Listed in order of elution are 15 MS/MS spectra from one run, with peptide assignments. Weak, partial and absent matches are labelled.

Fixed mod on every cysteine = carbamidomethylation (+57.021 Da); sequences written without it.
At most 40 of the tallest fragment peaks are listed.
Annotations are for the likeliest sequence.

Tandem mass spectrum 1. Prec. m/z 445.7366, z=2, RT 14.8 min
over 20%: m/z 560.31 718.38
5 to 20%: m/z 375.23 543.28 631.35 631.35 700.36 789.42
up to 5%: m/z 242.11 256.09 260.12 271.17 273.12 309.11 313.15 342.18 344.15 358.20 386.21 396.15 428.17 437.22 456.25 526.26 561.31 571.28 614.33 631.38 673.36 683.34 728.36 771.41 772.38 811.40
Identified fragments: 242.11 b3-18, 260.12 b3, 271.17 y2-17, 273.12 int(SAN), 313.15 b4-18, 344.15 int(ASAN), 358.20 y3-17, 375.23 y3, 386.21 y8-18(2+), 428.17 b5-17, 437.22 p-17(2+), 543.28 y5-17, 560.31 y5, 614.33 y6-17, 631.35 y6, 700.36 y7-18, 718.38 y7, 771.41 y8-18, 772.38 y8-17, 789.42 y8
Proposed sequence: TASANASLR
Estimated probability: 99%
Modifications: none
Monoisotopic mass: 889.4617 Da
Bonds covered: 5 of 8
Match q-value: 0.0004
From protein: ASC-1 homology domain protein (CCNA_00804, A0A0H3C5L6)
Position in protein: 106-114
Taxon: Caulobacter vibrioides
Precursor neutral mass: 889.459 Da

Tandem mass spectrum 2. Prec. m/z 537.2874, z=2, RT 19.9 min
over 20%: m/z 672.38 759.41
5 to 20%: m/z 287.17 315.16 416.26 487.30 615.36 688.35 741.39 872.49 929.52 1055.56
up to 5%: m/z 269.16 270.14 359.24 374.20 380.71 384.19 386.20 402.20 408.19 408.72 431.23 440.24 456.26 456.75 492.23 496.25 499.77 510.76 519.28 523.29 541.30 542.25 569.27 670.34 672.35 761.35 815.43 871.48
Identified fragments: 287.17 a4, 315.16 b4, 359.24 y3, 374.20 a5, 384.19 b5-18, 386.20 int(LSGQ), 402.20 b5, 416.26 y4, 456.26 y10-18(2+), 456.75 y10-17(2+), 487.30 y5, 499.77 y11-18(2+), 569.27 b7-18, 615.36 y6, 672.38 y7, 741.39 y8-18, 759.41 y8, 872.49 y9, 929.52 y10
Proposed sequence: GSGLSGQAGAIR
Estimated probability: 99%
Modifications: none
Monoisotopic mass: 1072.5625 Da
Bonds covered: 8 of 11
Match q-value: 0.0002
From protein: Small ribosomal subunit protein uS9 (rpsI, B8H554)
Position in protein: 96-107
Taxon: Caulobacter vibrioides
Precursor neutral mass: 1072.560 Da

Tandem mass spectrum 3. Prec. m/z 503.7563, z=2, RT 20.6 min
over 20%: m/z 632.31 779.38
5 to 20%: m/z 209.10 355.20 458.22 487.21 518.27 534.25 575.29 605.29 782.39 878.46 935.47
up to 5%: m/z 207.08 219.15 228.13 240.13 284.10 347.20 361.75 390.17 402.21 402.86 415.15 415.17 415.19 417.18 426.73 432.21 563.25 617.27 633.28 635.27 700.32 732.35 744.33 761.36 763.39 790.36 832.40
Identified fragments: 355.20 y3, 415.17 int(GGYH), 518.27 y4, 575.29 y5, 632.31 y6, 779.38 y7, 878.46 y8, 935.47 y9
Proposed sequence: AGVFGGYHAK
Estimated probability: 99%
Modifications: none
Monoisotopic mass: 1005.5032 Da
Bonds covered: 7 of 9
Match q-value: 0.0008
From protein: MviM-like NAD-dependent oxidoreductase (CCNA_02094, A0A0H3CB32)
Position in protein: 12-21
Taxon: Caulobacter vibrioides
Precursor neutral mass: 1005.498 Da

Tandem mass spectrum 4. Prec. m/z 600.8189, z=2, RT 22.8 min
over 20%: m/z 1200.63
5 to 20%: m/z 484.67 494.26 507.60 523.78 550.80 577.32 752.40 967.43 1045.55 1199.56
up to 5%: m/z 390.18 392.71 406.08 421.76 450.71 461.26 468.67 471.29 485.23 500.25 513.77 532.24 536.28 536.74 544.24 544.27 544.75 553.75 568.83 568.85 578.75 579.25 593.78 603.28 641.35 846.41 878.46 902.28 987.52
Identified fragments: no ion series assigned
Proposed sequence: not identified
Precursor neutral mass: 1199.623 Da

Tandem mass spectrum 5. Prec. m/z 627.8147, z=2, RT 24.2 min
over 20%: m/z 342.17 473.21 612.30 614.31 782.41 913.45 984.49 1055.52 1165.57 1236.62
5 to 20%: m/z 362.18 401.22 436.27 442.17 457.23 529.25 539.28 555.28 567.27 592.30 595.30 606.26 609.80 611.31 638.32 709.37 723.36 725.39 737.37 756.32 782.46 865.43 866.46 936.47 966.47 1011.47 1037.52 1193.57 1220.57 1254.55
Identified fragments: 342.17 b4, 457.23 y9(2+), 473.21 b5, 555.28 y5, 592.30 y12(2+), 612.30 y6, 725.39 y7, 782.41 y8, 913.45 y9, 936.47 b10, 966.47 y10-18, 984.49 y10, 1037.52 y11-18, 1055.52 y11, 1165.57 b12
Proposed sequence: AQAAMGIGHVQTA
Estimated probability: 99%
Modifications: none
Monoisotopic mass: 1253.6187 Da
Bonds covered: 10 of 12
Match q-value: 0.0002
From protein: Aldehyde dehydrogenase (CCNA_00424, A0A0H3C6U9)
Position in protein: 102-114
Taxon: Caulobacter vibrioides
Precursor neutral mass: 1253.615 Da

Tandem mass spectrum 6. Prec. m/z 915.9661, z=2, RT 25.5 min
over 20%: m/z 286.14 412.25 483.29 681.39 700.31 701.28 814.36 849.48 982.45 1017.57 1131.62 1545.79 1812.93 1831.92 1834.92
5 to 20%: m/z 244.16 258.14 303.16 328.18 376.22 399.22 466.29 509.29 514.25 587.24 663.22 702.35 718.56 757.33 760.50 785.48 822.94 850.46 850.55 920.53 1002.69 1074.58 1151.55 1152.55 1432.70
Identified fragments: 244.16 y2, 286.14 b3, 399.22 b4, 412.25 y4, 483.29 y5, 509.29 y11(2+), 514.25 b5, 681.39 y7, 700.31 b7, 757.33 b8, 814.36 b9, 822.94 y18(2+), 849.48 y9, 920.53 y10, 982.45 b11, 1017.57 y11, 1074.58 y12, 1131.62 y13, 1432.70 y16, 1545.79 y17
Proposed sequence: DAVIDGEGGPAPAPTAPAPK
Estimated probability: 99%
Modifications: none
Monoisotopic mass: 1829.9159 Da
Bonds covered: 13 of 19
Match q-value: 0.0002
From protein: Exodeoxyribonuclease 7 large subunit (xseA, B8GYM1)
Position in protein: 470-489
Taxon: Caulobacter vibrioides
Precursor neutral mass: 1829.918 Da

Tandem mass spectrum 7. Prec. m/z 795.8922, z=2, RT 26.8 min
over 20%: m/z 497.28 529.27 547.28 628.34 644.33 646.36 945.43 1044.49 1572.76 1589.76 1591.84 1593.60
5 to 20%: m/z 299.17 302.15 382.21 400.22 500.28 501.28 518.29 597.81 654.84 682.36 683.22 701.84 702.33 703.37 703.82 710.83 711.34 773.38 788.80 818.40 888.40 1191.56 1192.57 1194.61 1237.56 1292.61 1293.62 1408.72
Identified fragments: 299.17 b3, 382.21 b4-18, 400.22 b4, 529.27 b5-18, 547.28 b5, 628.34 b6-18, 644.33 y6, 646.36 b6, 701.84 y13-18(2+), 702.33 y13-17(2+), 703.37 b7, 710.83 y13(2+), 773.38 y7, 818.40 b8, 888.40 y8, 945.43 y9, 1044.49 b10, 1191.56 y11, 1292.61 y12, 1293.62 y12 M+1
Proposed sequence: AVQTFVGDEPGSEVR
Estimated probability: 99%
Modifications: none
Monoisotopic mass: 1589.7686 Da
Bonds covered: 9 of 14
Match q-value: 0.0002
From protein: Zinc-dependent metalloprotease, MMP subfamily 2 (CCNA_03467, A0A0H3CF07)
Position in protein: 211-225
Taxon: Caulobacter vibrioides
Precursor neutral mass: 1589.770 Da

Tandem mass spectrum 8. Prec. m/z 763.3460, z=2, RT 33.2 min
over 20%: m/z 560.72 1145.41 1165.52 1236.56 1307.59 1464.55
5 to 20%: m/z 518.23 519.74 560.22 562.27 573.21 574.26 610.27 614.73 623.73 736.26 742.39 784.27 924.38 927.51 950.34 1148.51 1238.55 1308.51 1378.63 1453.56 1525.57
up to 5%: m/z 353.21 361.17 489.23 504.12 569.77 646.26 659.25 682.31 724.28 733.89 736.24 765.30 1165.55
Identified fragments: 361.17 y4, 489.23 y5, 574.26 b9-18(2+), 610.27 b10-17(2+), 924.38 b7, 1148.51 b9-17, 1165.52 b9, 1236.56 b10, 1307.59 b11, 1378.63 b12
Proposed sequence: NFDRFEDLQAAAE
Estimated probability: 99%
Modifications: none
Monoisotopic mass: 1524.6845 Da
Bonds covered: 6 of 12
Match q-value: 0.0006
From protein: DNA ligase (ligA, B8H5Y7)
Position in protein: 555-567
Taxon: Caulobacter vibrioides
Precursor neutral mass: 1524.677 Da

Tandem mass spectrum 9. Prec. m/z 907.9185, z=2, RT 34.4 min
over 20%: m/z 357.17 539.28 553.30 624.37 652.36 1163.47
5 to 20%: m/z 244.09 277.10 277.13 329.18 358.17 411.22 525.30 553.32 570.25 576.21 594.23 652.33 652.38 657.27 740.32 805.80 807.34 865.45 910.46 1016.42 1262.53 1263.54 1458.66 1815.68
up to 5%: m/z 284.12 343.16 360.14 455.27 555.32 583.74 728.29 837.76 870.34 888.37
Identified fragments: 244.09 b3, 277.10 y2, 329.18 a4, 357.17 b4, 360.14 int(TEE), 525.30 a6, 553.30 b6, 576.21 y5-18, 594.23 y5, 624.37 a7, 652.36 b7, 807.34 y8, 1163.47 y12, 1262.53 y13, 1263.54 y13 M+1, 1458.66 y15
Proposed sequence: DAGIPVVPGSDGGVSTEEE
Estimated probability: 90%
Modifications: none
Monoisotopic mass: 1813.8218 Da
Bonds covered: 7 of 18
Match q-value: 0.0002
From protein: Biotin carboxylase (CCNA_01961, A0A0H3CAS3)
Position in protein: 125-143
Taxon: Caulobacter vibrioides
Precursor neutral mass: 1813.822 Da

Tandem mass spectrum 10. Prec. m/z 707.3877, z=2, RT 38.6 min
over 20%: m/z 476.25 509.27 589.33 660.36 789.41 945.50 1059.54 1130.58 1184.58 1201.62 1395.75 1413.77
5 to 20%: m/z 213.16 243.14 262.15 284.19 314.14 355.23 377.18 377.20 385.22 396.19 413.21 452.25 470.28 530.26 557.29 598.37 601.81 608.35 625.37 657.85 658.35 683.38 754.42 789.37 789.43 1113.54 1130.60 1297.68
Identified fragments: 213.16 b2, 262.15 y2, 284.19 b3, 314.14 int(AANG), 355.23 b4, 377.18 y3, 452.25 b5-17, 476.25 y4, 509.27 b6-17, 589.33 y5, 608.35 b7-17, 625.37 b7, 657.85 y13(2+), 658.35 y13(2+) M+1, 660.36 y6, 754.42 b8, 789.41 y7, 945.50 y9, 1059.54 y10, 1113.54 y11-17, 1130.58 y11, 1184.58 y12-17, 1201.62 y12, 1297.68 y13-17, 1413.77 p
Proposed sequence: VLAANGVEALVDSR
Estimated probability: 99%
Modifications: none
Monoisotopic mass: 1412.7623 Da
Bonds covered: 11 of 13
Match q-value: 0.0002
From protein: Phosphoglucomutase (CCNA_00083, A0A0H3C2P3)
Position in protein: 100-113
Taxon: Caulobacter vibrioides
Precursor neutral mass: 1412.761 Da

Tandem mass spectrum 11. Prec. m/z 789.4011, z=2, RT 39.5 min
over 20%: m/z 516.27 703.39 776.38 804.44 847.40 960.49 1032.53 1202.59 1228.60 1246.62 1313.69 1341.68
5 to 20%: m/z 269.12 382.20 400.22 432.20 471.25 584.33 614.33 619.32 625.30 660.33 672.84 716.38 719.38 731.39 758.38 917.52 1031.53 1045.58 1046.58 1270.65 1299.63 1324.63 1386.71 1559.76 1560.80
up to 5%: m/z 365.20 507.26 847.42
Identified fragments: 400.22 int(LANT), 507.26 b10-18(2+), 516.27 b10(2+), 731.39 y7, 847.40 b8, 960.49 b9, 1031.53 b10, 1228.60 b12-18, 1246.62 b12, 1341.68 b13-18
Proposed sequence: RQADSAFALANTIAE
Estimated probability: 85%
Modifications: none
Monoisotopic mass: 1576.7845 Da
Bonds covered: 4 of 14
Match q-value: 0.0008
From protein: O-succinylhomoserine sulfhydrylase (metZ, A0A0H3C9I9)
Position in protein: 266-280
Taxon: Caulobacter vibrioides
Precursor neutral mass: 1576.788 Da

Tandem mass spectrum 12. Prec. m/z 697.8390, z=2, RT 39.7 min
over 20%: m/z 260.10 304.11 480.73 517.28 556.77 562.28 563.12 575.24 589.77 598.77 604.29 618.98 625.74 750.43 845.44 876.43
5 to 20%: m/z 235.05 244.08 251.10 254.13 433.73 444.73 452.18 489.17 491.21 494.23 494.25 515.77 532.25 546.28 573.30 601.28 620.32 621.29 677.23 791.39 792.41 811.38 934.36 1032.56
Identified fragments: 491.21 y4, 604.29 y5, 791.39 b7, 845.44 y7, 1032.56 b9
Proposed sequence: TDSFVQILKDND
Estimated probability: 70%
Precursor neutral mass: 1393.663 Da

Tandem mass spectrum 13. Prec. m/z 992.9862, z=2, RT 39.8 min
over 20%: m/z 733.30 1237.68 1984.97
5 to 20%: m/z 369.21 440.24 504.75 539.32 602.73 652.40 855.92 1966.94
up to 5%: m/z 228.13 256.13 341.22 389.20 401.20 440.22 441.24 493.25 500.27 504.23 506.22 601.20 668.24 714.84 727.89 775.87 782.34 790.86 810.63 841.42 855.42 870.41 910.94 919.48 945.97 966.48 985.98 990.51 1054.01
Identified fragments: 228.13 a3, 256.13 b3, 341.22 a4, 369.21 b4, 389.20 y4, 440.24 b5, 504.23 y5, 539.32 b6, 652.40 b7, 855.42 b18(2+), 855.92 b18(2+) M+1
Proposed sequence: SPALAVIDTHAGAGGYDLAGE
Estimated probability: 90%
Modifications: none
Monoisotopic mass: 1983.9538 Da
Bonds covered: 8 of 20
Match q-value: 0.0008
From protein: Ribosomal RNA large subunit methyltransferase J (rlmJ, A0A0H3C6L3)
Position in protein: 32-52
Taxon: Caulobacter vibrioides
Precursor neutral mass: 1983.958 Da

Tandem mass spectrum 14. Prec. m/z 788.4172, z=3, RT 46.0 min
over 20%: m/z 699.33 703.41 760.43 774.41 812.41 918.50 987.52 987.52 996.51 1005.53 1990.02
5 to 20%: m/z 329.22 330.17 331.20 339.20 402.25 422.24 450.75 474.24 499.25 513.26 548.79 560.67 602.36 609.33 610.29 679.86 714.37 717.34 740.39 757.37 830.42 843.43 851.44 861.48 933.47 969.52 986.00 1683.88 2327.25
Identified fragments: 330.17 int(TID), 339.20 b4-18, 402.25 y4, 422.24 y9-18(2+), 450.75 y10-18(2+), 602.36 y6, 699.33 b8-18, 703.41 y7, 717.34 b8, 760.43 y8, 812.41 b9-18, 830.42 b9, 861.48 y9, 918.50 y10, 987.52 y11-18, 1005.53 y11
Proposed sequence: AATIDSSALTTVNLSGTGTSLGIGR
Estimated probability: 90%
Modifications: none
Monoisotopic mass: 2362.2340 Da
Bonds covered: 9 of 24
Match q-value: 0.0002
From protein: S-layer protein (rsaA, P35828)
Position in protein: 505-529
Taxon: Caulobacter vibrioides
Precursor neutral mass: 2362.230 Da

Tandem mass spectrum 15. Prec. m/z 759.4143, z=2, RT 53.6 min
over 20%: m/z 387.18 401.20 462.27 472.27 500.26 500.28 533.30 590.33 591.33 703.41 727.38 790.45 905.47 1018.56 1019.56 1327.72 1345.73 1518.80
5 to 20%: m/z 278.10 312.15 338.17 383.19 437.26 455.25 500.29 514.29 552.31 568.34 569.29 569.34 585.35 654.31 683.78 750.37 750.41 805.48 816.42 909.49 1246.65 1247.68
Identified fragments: 387.18 b4, 462.27 y4, 472.27 a5, 500.28 b5, 533.30 y5, 590.33 y6, 703.41 y7, 750.41 p-18(2+), 790.45 y8, 905.47 y9, 1018.56 y10, 1246.65 y12, 1327.72 y13-18, 1345.73 y13
Proposed sequence: TAVDLLDSLGAPAFK
Estimated probability: 99%
Modifications: none
Monoisotopic mass: 1516.8137 Da
Bonds covered: 10 of 14
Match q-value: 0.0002
From protein: NeuB-family N-acetylneuraminate synthase (CCNA_02961, A0A0H3CBW2)
Position in protein: 124-138
Taxon: Caulobacter vibrioides
Precursor neutral mass: 1516.814 Da

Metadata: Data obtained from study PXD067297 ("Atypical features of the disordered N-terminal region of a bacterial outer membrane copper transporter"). Species of origin: Caulobacter vibrioides NA1000. The sample: strain: NA1000; medium: PYE. Digestion: trypsin. The peptides were measured on timsTOF Pro.